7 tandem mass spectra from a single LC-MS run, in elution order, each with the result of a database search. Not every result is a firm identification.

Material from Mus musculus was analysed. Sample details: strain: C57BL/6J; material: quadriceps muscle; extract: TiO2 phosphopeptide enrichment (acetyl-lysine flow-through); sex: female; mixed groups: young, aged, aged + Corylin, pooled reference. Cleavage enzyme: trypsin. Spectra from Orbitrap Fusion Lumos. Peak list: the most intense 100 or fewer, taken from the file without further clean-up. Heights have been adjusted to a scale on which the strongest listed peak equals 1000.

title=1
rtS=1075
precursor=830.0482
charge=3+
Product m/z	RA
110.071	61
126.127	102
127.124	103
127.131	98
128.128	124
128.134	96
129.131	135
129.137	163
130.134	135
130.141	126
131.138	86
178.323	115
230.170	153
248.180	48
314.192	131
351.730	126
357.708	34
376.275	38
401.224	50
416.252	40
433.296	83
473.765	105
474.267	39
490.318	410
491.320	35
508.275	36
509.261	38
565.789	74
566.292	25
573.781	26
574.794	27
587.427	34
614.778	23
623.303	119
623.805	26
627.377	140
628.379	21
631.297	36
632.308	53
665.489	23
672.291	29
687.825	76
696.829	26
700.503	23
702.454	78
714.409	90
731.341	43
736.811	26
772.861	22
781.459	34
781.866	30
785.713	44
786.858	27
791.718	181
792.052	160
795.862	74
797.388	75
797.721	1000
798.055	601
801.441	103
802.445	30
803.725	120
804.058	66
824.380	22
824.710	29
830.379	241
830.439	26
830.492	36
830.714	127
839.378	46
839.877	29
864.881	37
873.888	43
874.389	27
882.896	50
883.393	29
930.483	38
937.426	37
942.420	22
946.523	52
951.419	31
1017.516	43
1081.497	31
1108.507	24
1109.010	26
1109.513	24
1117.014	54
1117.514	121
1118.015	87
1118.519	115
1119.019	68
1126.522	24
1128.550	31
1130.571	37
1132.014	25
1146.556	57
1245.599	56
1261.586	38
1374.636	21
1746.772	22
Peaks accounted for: 376.275 y1 +K(+229.16), 433.296 y2 +G, 490.318 y3 +G, 627.377 y4 +H, 314.192 y4^2+, 714.409 y5 +S, 357.708 y5^2+, 801.441 y6 +S, 401.224 y6^2+, 587.427 b1 +(+229.16)-K(+229.16), 702.454 b2 +D, 351.730 b2^2+, 416.252 b3^2+ +E, 946.523 b4 +D, 473.765 b4^2+, 614.778 b6^2+ +S(+79.97)D, 672.291 b7^2+ +D, 736.811 b8^2+ +E, 1128.550 y9-17, 508.275 b5-98^2+, 1130.571 b6-98, 565.789 b6-98^2+, 1245.599 b7-98, 623.303 b7-98^2+, 1374.636 b8-98, 687.825 b8-98^2+, 731.341 b9-98^2+, 797.388 prec-98^3+, 824.380 prec-17^3+, 110.071 imm. H, 230.170 whole tag, 126.127 reporter, 127.124 reporter, 127.131 reporter, 128.128 reporter, 128.134 reporter, 129.131 reporter, 129.137 reporter, 130.134 reporter, 130.141 reporter, 131.138 reporter, 474.267 b4^2+ 13C, 491.320 y3 13C, 566.292 b6-98^2+ 13C, 623.805 b7-98^2+ 13C, 628.379 y4 13C, 802.445 y6 13C, 824.710 prec-17^3+ 13C
Best hit: (+229.16)-K(+229.16)DEDS(+79.97)DDESQSSHGGK(+229.16), 0.99
Explained intensity: 46%; Bond coverage: 13 of 15

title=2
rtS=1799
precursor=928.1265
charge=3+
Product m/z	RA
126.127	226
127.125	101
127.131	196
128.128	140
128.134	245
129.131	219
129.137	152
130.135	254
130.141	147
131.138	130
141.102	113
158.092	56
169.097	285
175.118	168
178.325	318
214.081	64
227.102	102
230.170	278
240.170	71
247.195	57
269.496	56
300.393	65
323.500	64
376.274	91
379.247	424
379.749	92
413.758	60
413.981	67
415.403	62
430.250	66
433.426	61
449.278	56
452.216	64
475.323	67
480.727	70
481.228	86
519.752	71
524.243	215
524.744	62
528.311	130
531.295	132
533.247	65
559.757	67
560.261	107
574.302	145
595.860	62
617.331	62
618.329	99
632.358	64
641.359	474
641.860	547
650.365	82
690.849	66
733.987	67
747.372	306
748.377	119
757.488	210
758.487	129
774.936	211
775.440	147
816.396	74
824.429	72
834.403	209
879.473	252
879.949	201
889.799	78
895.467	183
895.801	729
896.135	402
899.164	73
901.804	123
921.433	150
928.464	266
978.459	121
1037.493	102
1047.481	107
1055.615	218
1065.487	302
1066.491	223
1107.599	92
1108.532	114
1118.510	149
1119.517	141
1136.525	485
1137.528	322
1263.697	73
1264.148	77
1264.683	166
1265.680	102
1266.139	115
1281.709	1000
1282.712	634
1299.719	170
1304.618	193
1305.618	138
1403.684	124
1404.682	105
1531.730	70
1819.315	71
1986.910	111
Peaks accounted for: 175.118 y1 +R, 757.488 y4 +PK(+229.16)Q, 379.247 y4^2+, 430.250 b2 +(+229.16)-AE, 531.295 b3 +T, 618.329 b4 +S, 747.372 b5 +E, 834.403 b6 +S, 921.433 b7 +S, 978.459 b8 +G, 1065.487 b9 +S, 1136.525 b10 +A, 1304.618 b12 +PA, 1403.684 b13 +V, 158.092 y1-17, 413.758 y5-98^2+, 449.278 y6-98^2+, 1055.615 y8-98, 528.311 y8-98^2+, 1281.709 y10-98, 641.359 y10-98^2+, 774.936 y13-98^2+, 816.396 b6-18, 1047.481 b9-18, 1118.510 b10-18, 1037.493 a9, 1108.532 a10, 895.467 prec-98^3+, 141.102 internal-AP-28, 169.097 internal-AP, 227.102 internal-PE, 230.170 whole tag, 126.127 reporter, 127.125 reporter, 127.131 reporter, 128.128 reporter, 128.134 reporter, 129.131 reporter, 129.137 reporter, 130.135 reporter, 130.141 reporter, 131.138 reporter, 379.749 y4^2+ 13C, 641.860 y10-98^2+ 13C, 748.377 b5 13C, 758.487 y4 13C, 775.440 y13-98^2+ 13C, 1066.491 b9 13C, 1119.517 b10-18 13C, 1137.528 b10 13C, 1282.712 y10-98 13C, 1305.618 b12 13C, 1404.682 b13 13C
Best hit: (+229.16)-AETSESSGSAPAVPEASAS(+79.97)PK(+229.16)QR, 0.98
Explained intensity: 66%; Bond coverage: 13 of 22

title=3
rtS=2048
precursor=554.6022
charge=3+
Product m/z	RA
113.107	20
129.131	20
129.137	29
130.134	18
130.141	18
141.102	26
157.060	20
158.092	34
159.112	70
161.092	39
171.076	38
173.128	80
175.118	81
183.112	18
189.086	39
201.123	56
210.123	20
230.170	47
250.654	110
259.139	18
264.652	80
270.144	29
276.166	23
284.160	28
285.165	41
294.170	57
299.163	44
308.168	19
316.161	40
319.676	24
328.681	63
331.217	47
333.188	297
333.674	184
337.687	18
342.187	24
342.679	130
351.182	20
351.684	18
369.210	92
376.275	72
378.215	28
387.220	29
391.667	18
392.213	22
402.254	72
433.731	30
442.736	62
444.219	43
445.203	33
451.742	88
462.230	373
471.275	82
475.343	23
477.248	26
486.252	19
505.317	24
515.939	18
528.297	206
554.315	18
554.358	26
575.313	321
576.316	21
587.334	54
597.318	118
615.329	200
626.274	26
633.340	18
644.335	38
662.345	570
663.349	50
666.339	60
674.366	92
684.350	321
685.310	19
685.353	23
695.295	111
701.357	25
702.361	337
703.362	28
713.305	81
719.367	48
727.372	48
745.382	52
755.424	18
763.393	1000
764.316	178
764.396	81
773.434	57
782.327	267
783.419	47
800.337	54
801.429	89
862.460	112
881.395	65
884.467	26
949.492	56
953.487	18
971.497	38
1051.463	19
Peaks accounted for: 175.118 y1 +R, 276.166 y2 +T, 333.188 y3 +G, 462.230 y4 +E, 575.313 y5 +L, 662.345 y6 +S, 763.393 y7 +T, 862.460 y8 +V, 949.492 y9 +S, 331.217 b1 +(+229.16)-T, 402.254 b2 +A, 626.274 b4 +S(+79.97)G, 713.305 b5 +S, 800.337 b6 +S, 158.092 y1-17, 259.139 y2-17, 316.161 y3-17, 444.219 y4-18, 445.203 y4-17, 644.335 y6-18, 745.382 y7-18, 471.275 b3-98, 528.297 b4-98, 615.329 b5-98, 695.295 b5-18, 702.361 b6-98, 782.327 b6-18, 801.429 b7-98, 881.395 b7-18, 685.310 a5, 161.092 internal-TS-28, 171.076 internal-TS-18, 173.128 internal-VT-28, 183.112 internal-VT-18, 189.086 internal-TS, 201.123 internal-VT, 230.170 whole tag, 129.131 reporter, 129.137 reporter, 130.134 reporter, 130.141 reporter, 576.316 y5 13C, 663.349 y6 13C, 703.362 b6-98 13C, 764.396 y7 13C
Best hit: (+229.16)-TAS(+79.97)GSSVTSLEGTR, 0.99
Explained intensity: 65%; Bond coverage: 12 of 13; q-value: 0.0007

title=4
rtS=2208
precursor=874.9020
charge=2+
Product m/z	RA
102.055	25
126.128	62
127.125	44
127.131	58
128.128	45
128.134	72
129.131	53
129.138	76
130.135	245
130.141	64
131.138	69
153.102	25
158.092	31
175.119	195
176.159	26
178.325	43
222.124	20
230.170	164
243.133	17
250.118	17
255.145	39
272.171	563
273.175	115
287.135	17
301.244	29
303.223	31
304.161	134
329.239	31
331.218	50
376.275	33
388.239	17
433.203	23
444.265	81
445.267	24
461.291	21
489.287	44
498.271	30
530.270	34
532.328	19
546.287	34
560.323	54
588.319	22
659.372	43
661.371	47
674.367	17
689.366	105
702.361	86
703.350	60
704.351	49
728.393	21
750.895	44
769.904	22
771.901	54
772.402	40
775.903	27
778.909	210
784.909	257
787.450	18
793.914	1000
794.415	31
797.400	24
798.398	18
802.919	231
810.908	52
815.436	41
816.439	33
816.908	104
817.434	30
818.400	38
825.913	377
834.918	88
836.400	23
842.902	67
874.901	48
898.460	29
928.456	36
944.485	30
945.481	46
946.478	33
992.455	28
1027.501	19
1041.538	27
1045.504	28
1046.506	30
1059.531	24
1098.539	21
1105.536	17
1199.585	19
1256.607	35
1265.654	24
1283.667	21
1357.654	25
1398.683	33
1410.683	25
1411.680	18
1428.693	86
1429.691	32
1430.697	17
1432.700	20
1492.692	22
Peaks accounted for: 175.119 y1 +R, 304.161 y2 +E, 433.203 y3 +E, 546.287 y4 +L, 659.372 y5 +I, 331.218 b1 +(+229.16)-T, 388.239 b2 +G, 489.287 b3 +T, 560.323 b4 +A, 689.366 b5 +E, 836.400 b6 +M(+15.99), 158.092 y1-17, 287.135 y2-17, 728.393 y6-98, 772.402 b6-64, 992.455 b8-98, 1105.536 b9-98, 303.223 a1, 461.291 a3, 532.328 a4, 661.371 a5, 825.913 prec-98^2+, 842.902 prec-64^2+, 874.901 prec^2+, 102.055 imm. E, 230.170 whole tag, 126.128 reporter, 127.125 reporter, 127.131 reporter, 128.128 reporter, 128.134 reporter, 129.131 reporter, 129.138 reporter, 130.135 reporter, 130.141 reporter, 131.138 reporter
Best hit: (+229.16)-TGTAEM(+15.99)SS(+79.97)ILEER, 0.80 or (+229.16)-TGTAEM(+15.99)S(+79.97)SILEER, 0.15

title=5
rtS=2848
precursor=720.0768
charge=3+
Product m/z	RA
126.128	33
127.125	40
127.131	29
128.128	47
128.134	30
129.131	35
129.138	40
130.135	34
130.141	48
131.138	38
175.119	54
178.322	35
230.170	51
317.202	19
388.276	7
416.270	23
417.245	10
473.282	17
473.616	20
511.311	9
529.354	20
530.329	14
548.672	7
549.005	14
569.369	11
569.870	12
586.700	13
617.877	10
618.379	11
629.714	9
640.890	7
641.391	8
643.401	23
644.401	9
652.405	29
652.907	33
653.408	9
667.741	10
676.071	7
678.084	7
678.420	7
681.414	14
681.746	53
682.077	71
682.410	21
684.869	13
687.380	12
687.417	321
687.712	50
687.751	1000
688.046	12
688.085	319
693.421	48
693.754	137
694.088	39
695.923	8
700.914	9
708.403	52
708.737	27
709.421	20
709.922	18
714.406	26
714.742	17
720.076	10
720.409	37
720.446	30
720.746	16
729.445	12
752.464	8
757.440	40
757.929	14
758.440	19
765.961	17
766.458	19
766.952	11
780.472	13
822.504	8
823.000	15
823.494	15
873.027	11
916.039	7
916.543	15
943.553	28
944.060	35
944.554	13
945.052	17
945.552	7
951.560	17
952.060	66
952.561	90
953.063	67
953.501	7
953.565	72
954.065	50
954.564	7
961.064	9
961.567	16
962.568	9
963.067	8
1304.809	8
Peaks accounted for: 175.119 y1 +R, 417.245 y3 +IE, 530.329 y4 +I, 780.472 y6 +HI, 569.369 y7^2+ +K(+229.16), 317.202 b1 +(+229.16)-S, 416.270 b2 +V, 529.354 b3 +L, 643.401 b4 +N, 757.440 b5 +N, 652.405 y9-98^2+, 640.890 b8-98^2+, 709.421 b9-98^2+, 765.961 b10-98^2+, 822.504 b11-98^2+, 388.276 a2, 729.445 a5, 687.417 prec-98^3+, 714.406 prec-17^3+, 720.076 prec^3+, 230.170 whole tag, 126.128 reporter, 127.125 reporter, 127.131 reporter, 128.128 reporter, 128.134 reporter, 129.131 reporter, 129.138 reporter, 130.135 reporter, 130.141 reporter, 131.138 reporter, 569.870 y7^2+ 13C, 641.391 b8-98^2+ 13C, 644.401 b4 13C, 652.907 y9-98^2+ 13C, 653.408 y9-98^2+ 13C2, 709.922 b9-98^2+ 13C, 714.742 prec-17^3+ 13C, 758.440 b5 13C, 766.458 b10-98^2+ 13C, 823.000 b11-98^2+ 13C
Best hit: (+229.16)-SVLNNPS(+79.97)K(+229.16)HIIIER, 0.99
Explained intensity: 31%; Bond coverage: 10 of 13; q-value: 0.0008

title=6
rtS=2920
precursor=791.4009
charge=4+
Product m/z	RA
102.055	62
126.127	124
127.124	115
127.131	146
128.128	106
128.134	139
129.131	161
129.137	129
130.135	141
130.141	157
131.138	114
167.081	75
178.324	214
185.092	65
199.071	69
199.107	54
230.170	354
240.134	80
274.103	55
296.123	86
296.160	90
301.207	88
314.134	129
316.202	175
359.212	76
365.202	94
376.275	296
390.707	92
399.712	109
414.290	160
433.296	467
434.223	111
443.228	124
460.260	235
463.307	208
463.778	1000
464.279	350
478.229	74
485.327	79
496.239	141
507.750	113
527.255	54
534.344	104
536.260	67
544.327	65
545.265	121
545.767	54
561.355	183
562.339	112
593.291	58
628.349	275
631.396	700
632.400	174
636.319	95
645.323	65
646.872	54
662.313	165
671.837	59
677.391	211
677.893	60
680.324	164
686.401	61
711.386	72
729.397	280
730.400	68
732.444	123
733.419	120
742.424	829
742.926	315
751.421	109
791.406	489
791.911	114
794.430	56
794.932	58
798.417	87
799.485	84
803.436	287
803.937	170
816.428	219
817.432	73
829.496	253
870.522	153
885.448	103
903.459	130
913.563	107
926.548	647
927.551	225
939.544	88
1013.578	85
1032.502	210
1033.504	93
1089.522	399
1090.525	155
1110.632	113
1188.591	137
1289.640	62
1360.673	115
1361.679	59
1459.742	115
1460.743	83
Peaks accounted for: 376.275 y1 +K(+229.16), 463.307 y2 +S, 534.344 y3 +A, 631.396 y4 +P, 316.202 y4^2+, 732.444 y5 +T, 829.496 y6 +P, 926.548 y7 +P, 463.778 y7^2+, 1013.578 y8 +S, 1110.632 y9 +P, 359.212 b1 +(+229.16)-E, 460.260 b2 +T, 628.349 b4 +PA, 729.397 b5 +T, 816.428 b6 +S, 903.459 b7 +S, 1032.502 b8 +E, 1089.522 b9 +G, 1188.591 b10 +V, 1289.640 b11 +T, 1360.673 b12 +A, 1459.742 b13 +V, 646.872 y11-18^2+, 803.436 y14-98^2+, 711.386 b5-18, 798.417 b6-18, 885.448 b7-18, 167.081 internal-SP-18, 185.092 internal-SP, 199.107 internal-TP, 274.103 internal-SEG, 296.160 internal-PPT, 102.055 imm. E, 230.170 whole tag, 126.127 reporter, 127.124 reporter, 127.131 reporter, 128.128 reporter, 128.134 reporter, 129.131 reporter, 129.137 reporter, 130.135 reporter, 130.141 reporter, 131.138 reporter, 464.279 y7^2+ 13C, 632.400 y4 13C, 730.400 b5 13C, 803.937 y14-98^2+ 13C, 817.432 b6 13C, 927.551 y7 13C, 1033.504 b8 13C, 1090.525 b9 13C, 1361.679 b12 13C, 1460.743 b13 13C
Best hit: (+229.16)-ETPATSSEGVTAVPS(+79.97)EISPSPPTPASK(+229.16), 0.55 or (+229.16)-ETPATSSEGVTAVPSEIS(+79.97)PSPPTPASK(+229.16), 0.40

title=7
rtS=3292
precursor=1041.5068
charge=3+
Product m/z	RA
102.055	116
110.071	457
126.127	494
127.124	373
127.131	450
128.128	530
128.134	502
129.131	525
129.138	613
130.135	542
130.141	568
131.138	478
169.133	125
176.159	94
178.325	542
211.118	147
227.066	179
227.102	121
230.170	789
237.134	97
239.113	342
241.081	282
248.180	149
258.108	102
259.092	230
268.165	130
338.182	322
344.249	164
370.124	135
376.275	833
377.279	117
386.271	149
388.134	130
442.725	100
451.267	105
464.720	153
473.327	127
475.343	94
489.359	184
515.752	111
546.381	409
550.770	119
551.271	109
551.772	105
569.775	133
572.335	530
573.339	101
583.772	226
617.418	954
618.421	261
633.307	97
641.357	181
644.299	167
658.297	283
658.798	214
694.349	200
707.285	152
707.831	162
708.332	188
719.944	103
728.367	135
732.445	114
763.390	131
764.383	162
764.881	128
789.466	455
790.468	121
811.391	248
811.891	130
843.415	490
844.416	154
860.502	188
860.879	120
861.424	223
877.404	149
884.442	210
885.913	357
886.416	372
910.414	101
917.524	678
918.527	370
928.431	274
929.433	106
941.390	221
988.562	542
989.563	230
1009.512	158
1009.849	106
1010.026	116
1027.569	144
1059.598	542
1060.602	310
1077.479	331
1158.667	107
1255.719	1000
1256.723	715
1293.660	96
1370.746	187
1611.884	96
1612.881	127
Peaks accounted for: 376.275 y1 +K(+229.16), 489.359 y2 +L, 546.381 y3 +G, 617.418 y4 +A, 732.445 y5 +D, 789.466 y6 +G, 860.502 y7 +A, 917.524 y8 +G, 988.562 y9 +A, 1059.598 y10 +A, 1158.667 y11 +V, 1255.719 y12 +P, 1370.746 y13 +D, 1611.884 y15 +LQ, 811.391 b7-98, 268.165 internal-PVA, 102.055 imm. E, 230.170 whole tag, 126.127 reporter, 127.124 reporter, 127.131 reporter, 128.128 reporter, 128.134 reporter, 129.131 reporter, 129.138 reporter, 130.135 reporter, 130.141 reporter, 131.138 reporter, 377.279 y1 13C, 618.421 y4 13C, 790.468 y6 13C, 918.527 y8 13C, 989.563 y9 13C, 1060.602 y10 13C, 1256.723 y12 13C, 1612.881 y15 13C
Best hit: (+42.01)-LGTES(+79.97)WLPAC(+45.99)WVLQDPVAAGAGDAGLK(+229.16), 0.80 or (+42.01)-LGT(+79.97)ESWLPAC(+45.99)WVLQDPVAAGAGDAGLK(+229.16), 0.05